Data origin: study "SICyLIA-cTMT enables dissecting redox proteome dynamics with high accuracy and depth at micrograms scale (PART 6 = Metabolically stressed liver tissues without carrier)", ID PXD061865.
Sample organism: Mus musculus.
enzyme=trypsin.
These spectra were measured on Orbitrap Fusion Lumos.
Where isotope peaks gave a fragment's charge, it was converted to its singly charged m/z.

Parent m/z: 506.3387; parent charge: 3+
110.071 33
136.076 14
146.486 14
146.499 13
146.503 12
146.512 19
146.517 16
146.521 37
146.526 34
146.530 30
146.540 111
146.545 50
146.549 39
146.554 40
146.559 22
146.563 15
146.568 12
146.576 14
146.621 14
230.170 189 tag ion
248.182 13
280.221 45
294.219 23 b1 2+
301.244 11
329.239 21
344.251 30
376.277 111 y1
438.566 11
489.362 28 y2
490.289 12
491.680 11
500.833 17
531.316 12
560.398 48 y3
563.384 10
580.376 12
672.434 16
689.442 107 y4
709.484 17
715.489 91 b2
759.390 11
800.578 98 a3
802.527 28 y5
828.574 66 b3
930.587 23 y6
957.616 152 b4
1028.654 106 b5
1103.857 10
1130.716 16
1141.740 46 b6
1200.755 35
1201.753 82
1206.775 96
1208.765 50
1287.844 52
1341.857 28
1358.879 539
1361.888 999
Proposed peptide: (+229.16)-K(+229.16)QLEALK(+229.16)
Confidence: 0.99
Could also be: none
Modified residues: a TMT 6/10/11-plex tag on the N-terminus, a TMT 6/10/11-plex tag on K1 and a TMT 6/10/11-plex tag on K7; Calculated monoisotopic mass: 1515.9957 Da; Precursor error: -0.9 ppm; Matched intensity: 29%; Bonds covered: 6 of 6; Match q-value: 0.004; Measured neutral mass: 1515.994 Da